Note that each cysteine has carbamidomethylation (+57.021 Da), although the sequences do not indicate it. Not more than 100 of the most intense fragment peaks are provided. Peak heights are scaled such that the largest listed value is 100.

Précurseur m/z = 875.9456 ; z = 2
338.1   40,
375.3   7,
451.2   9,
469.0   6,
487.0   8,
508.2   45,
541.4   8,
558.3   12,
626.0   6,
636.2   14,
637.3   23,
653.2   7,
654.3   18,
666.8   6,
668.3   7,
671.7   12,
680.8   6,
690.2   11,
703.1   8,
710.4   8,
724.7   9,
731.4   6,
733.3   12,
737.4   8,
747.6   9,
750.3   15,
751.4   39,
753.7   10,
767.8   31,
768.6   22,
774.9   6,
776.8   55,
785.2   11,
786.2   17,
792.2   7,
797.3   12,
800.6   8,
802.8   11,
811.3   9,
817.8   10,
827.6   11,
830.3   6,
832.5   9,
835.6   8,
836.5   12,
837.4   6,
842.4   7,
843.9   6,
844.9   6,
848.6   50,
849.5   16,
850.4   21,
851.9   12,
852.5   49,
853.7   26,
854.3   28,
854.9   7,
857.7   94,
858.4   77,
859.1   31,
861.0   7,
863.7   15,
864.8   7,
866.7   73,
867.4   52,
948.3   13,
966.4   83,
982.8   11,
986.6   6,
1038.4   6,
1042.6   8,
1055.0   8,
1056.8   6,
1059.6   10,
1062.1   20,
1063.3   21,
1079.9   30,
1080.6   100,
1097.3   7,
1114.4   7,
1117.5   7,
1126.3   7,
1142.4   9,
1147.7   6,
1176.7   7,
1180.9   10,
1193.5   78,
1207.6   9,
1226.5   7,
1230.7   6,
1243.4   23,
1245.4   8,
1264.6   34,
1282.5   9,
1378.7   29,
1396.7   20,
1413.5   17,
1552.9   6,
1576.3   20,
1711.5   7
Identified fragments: y2+ at 338.1, y3+ at 451.2, y4+ at 508.2, y5+ at 637.3, y6+ at 751.4, y7+ at 852.5, y8+ at 966.4, y9+ at 1080.6, y10+ at 1193.5, y11+ at 1264.6, y12+ at 1378.7, y14++ at 776.8, b6+ at 558.3, b11+ at 1114.4, b12+ at 1243.4, y12-H2O++ at 680.8, b7-H2O+ at 653.2, b7-NH3+ at 654.3, b12-NH3+ at 1226.5, b13-H2O+ at 1282.5, b14-NH3+ at 1396.7, y13++ or y6-H2O+ at 733.3, precursor-H2O++ at 866.7, y7+ isotope at 853.7
Possible identities:
#1 VVSSNALNNTNEGLYR (confident)
Molecular formula: C73H119N23O27 | Calculated monoisotopic mass: 1749.8646 Da | Explained intensity: 43% | Backbone bonds with an ion: 12 of 15 | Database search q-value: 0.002 | Protein: Oligopeptide ABC transporter, substrate binding protein (oppA, F9UN51) | Residues: 55-70 | Taxon: Lactiplantibacillus plantarum | Stretches of unproven order: Y15-R16

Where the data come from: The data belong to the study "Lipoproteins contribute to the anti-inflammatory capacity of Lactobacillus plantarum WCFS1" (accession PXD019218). Sample source (organism): Lactiplantibacillus plantarum WCFS1. Recorded for this sample: strain: WCFS1; material: culture supernatant proteins; medium: chemically defined medium; extract: TCA precipitation, SDS-PAGE gel slices; genotype: lgt deletion mutant; fraction: gel slice 5. The protease here was trypsin. Mass spectrometer LTQ Orbitrap, fragmentation CID. The fragment scans are low resolution (about ±0.5 m/z).